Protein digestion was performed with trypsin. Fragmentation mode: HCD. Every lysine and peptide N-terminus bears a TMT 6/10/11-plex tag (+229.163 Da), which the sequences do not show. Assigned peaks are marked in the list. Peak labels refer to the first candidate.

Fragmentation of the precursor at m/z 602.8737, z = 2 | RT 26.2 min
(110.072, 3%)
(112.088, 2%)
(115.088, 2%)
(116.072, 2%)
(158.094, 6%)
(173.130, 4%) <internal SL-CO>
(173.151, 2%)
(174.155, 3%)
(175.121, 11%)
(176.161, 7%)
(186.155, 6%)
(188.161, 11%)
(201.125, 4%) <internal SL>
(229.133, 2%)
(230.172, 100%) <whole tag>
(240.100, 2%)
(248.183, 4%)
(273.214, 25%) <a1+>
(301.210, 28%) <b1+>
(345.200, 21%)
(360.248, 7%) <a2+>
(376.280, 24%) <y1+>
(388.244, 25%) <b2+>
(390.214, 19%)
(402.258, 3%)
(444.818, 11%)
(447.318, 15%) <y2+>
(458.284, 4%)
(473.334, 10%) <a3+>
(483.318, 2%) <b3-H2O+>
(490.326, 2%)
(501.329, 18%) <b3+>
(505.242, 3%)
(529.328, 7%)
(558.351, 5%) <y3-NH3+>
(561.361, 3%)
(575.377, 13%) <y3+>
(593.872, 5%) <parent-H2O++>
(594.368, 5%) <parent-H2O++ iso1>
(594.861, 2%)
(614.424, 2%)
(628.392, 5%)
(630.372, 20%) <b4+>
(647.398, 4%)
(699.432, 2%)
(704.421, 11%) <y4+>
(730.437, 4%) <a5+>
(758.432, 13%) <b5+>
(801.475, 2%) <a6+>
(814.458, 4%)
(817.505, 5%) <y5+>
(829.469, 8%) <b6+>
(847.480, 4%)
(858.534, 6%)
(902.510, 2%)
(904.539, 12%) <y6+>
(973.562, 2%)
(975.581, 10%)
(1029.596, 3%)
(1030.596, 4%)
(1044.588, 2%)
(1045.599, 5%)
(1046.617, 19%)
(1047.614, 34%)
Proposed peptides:
#1 ASLEQAK - very high
Modified residues: only the fixed ones; Molecular formula: C47[13C]8H95N11[15N]2O16; Theoretical neutral mass: 1203.7229 Da; Error: +8.3 ppm; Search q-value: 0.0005; Neutral mass: 1203.733 Da; Residues the ladder does not order: none